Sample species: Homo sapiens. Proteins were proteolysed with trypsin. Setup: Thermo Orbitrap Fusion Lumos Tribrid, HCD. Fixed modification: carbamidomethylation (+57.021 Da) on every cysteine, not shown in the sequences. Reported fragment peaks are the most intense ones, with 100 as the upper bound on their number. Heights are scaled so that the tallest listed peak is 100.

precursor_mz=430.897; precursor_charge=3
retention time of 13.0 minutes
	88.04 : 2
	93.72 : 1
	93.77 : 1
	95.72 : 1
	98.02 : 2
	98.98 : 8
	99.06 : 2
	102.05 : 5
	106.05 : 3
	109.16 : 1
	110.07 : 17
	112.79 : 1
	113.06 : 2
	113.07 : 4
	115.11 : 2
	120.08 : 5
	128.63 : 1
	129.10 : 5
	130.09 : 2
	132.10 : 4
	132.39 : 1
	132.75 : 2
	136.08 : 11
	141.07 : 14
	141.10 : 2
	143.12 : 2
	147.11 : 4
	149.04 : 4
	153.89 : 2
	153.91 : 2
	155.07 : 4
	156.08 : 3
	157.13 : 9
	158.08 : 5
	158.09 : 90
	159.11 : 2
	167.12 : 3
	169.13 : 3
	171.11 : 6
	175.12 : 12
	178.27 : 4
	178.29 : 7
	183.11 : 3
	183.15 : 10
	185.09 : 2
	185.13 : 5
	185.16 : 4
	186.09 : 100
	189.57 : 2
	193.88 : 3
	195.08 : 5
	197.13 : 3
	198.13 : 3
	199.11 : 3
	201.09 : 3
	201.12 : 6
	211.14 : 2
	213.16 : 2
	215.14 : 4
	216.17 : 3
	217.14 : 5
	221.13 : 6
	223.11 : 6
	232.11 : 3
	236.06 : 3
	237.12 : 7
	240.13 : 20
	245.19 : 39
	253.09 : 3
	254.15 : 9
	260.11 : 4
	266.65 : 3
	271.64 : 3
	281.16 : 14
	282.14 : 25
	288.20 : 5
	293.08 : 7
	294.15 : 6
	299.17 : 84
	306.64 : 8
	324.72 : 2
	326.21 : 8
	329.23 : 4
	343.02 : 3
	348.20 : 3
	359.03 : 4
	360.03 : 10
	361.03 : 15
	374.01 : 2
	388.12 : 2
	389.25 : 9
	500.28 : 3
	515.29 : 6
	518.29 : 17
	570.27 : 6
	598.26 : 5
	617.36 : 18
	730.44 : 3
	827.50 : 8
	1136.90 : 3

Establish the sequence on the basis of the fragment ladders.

The precursor has m/z 430.897 and charge 3+, which gives a neutral mass of 1289.669 Da.

For the y series, read from the C-terminus and start from water plus a proton (19.018):
y1 175.12: +156.10 = R
y2 288.20: +113.08 = L/I
y3 389.25: +101.05 = T
y4 518.29: +129.04 = E
y5 617.36: +99.07 = V
y6 730.44: +113.08 = L/I
y7 827.50: +97.06 = P
Interval from the last y ion to the full peptide (MH+): 463.18 = residues left unassigned

What the steps support is (463.18 Da)PLVETLR; they leave the rest open. I and L are not distinguished.

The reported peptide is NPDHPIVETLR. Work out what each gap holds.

463.18 = NPDH (calculated 463.182)
Its calculated mass is 1289.673 Da, and the precursor gives 1289.669.

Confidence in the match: very high, 99%
Identified fragments: y1 at 175.12 | y2 at 288.20 | y3 at 389.25 | y4 at 518.29 | y5 at 617.36 | y6 at 730.44 | y7 at 827.50 | y1-NH3 at 158.09 | y4-H2O at 500.28 | b2-NH3 at 195.08 | imm. D at 88.04 | imm. E at 102.05 | imm. H at 110.07